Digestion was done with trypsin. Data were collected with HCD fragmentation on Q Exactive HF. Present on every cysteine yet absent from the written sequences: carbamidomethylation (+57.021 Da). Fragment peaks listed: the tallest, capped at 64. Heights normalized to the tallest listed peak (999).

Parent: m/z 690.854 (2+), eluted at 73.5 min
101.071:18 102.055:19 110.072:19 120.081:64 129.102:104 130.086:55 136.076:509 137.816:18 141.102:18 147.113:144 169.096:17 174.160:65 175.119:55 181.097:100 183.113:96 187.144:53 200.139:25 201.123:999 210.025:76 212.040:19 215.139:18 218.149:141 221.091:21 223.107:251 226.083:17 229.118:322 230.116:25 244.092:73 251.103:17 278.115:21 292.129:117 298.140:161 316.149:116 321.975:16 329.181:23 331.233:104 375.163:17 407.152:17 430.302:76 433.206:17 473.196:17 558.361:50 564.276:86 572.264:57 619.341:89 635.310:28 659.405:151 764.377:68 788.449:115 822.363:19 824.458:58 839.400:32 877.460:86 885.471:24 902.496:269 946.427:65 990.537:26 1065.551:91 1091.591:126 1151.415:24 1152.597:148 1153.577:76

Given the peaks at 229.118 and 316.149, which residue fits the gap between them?
The match is serine (S): gap 87.031, residue mass 87.032.

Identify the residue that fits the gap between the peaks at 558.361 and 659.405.
Subtraction gives 101.044, which matches the residue mass of threonine (T) (101.048).

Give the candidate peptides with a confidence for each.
{"DLSYNETQVLAK": "confident, 99%"}

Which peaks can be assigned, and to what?
101.071 → immonium Q
102.055 → immonium E
129.102 → y1-H2O
130.086 → y1-NH3
136.076 → immonium Y
147.113 → y1
200.139 → y2-H2O
201.123 → a2
218.149 → y2
223.107 → internal SY-CO
226.083 → internal NE-H2O
229.118 → b2
244.092 → internal NE
251.103 → internal SY
278.115 → internal YN
298.140 → b3-H2O
316.149 → b3
329.181 → internal TQV
331.233 → y3
407.152 → internal YNE
430.302 → y4
473.196 → internal NETQ
558.361 → y5
659.405 → y6
788.449 → y7
885.471 → y8-NH3
902.496 → y8
1065.551 → y9
1152.597 → y10

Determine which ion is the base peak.
The identity of the m/z 201.123 peak is a2: the first 2 residues (DL), charge 1+, minus CO.

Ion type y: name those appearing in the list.
y1, y2, y3, y4, y5, y6, y7, y8, y9 and y10.